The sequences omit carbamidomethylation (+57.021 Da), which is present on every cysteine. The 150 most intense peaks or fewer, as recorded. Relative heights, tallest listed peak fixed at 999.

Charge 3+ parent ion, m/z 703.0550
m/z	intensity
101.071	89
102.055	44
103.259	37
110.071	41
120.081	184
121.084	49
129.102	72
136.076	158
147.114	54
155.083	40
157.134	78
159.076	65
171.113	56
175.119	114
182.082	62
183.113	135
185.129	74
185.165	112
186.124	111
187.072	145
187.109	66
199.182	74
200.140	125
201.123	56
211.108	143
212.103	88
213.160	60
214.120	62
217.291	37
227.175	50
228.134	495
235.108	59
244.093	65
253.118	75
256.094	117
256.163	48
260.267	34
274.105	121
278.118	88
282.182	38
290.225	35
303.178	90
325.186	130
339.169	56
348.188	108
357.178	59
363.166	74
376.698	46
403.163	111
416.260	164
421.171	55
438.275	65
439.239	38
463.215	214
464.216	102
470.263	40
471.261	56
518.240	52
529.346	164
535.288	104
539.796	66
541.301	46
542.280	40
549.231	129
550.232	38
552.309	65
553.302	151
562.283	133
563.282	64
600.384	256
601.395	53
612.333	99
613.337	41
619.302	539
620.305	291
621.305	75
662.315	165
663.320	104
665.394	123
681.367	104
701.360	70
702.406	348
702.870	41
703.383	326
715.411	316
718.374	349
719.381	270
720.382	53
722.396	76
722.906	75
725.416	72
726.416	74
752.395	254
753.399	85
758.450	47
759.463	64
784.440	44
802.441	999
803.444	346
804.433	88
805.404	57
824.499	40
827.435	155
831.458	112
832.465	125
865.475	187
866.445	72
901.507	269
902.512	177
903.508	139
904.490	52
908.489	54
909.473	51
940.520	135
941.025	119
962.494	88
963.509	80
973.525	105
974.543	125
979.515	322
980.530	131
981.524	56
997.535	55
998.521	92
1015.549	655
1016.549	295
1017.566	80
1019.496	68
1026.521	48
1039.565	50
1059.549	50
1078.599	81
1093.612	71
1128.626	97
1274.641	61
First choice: LNPGGLLDQAINVSDALLQR
ID confidence: confident
Mods: none
Elemental formula: C91H155N27O30
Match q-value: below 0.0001
Neutral mass: 2106.143 Da
Identified fragments:
ion	m/z
imm Q	101.071
y1	175.119
a2	200.140
b2-NH3	211.108
int PGG	212.103
b2	228.134
int SDA-H2O	256.094
int SDA	274.105
y2	303.178
b3	325.186
int LDQ	357.178
y3	416.260
int LLDQ	470.263
y4	529.346
b6-NH3	535.288
b6	552.309
int PGGLLD	553.302
y5	600.384
b7	665.394
y6	715.411
y7-H2O	784.440
y7	802.441
y7 iso1	803.444
y8	901.507
y8 iso1	902.512
y8 iso2	903.508
b9	908.489
y18 2+	940.520
y18 2+ iso1	941.025
b10-NH3	962.494
b10	979.515
y19 2+	997.535
y9-NH3	998.521
y9	1015.549
y9 iso1	1016.549
y10	1128.626

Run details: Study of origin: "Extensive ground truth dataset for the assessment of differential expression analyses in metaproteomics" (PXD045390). The enzyme used for digestion was trypsin. MS/MS on Orbitrap Exploris 480, fragmentation by HCD.